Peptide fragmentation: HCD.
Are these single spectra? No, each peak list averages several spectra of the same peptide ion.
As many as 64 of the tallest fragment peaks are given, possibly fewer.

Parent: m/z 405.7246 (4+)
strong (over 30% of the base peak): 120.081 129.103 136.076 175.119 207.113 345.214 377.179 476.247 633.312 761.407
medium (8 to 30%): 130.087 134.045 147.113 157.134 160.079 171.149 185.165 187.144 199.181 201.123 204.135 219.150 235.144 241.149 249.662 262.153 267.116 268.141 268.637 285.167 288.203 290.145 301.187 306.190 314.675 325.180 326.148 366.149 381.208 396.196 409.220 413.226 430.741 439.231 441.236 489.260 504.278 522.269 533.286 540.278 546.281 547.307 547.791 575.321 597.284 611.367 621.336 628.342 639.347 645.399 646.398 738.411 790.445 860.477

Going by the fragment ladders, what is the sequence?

With m/z 405.7246 and charge 4+, the precursor has a neutral mass of 1618.869 Da.

y series, C-terminal end first, starting from the mass of water plus a proton (19.018):
y1 175.119: +156.101 = R
y2 262.153: +87.034 = S
y3 409.220: +147.067 = F
y4 546.281: +137.061 = H
y5 633.312: +87.031 = S
y6 761.407: +128.095 = K
y7 860.477: +99.070 = V
MH+ minus the last y ion: 759.40 = residues left unassigned

The b-ion series, read from the N-terminus, with a start of 1.007 (one proton):
b2 285.167: +284.160 = a gap (could be Q + R, in either order)
b3 413.226: +128.059 = Q

Between the cleavages of b 413.226 and y 860.477, by the precursor mass: 347.18 = residues left unassigned

Reading, N- to C-terminus: {284.160}Q{347.18}VKSHFSR (unresolved stretches are given as masses).

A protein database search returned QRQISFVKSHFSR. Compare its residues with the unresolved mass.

284.160: QR, 284.160 by calculation
347.18: ISF, 347.185 by calculation
The whole peptide comes to 1618.869 Da, against 1618.869 measured.

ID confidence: 0.99
Interpreted peaks: 120.081: imm(F) | 175.119: y1 | 262.153: y2 | 268.141: b2-NH3 | 285.167: b2 | 381.208: y6++ | 396.196: b3-NH3 | 409.220: y3 | 413.226: b3 | 430.741: y7++ | 476.247: internal QISF | 504.278: y8++ | 546.281: y4 | 547.791: y9++ | 633.312: y5 | 761.407: y6 | 860.477: y7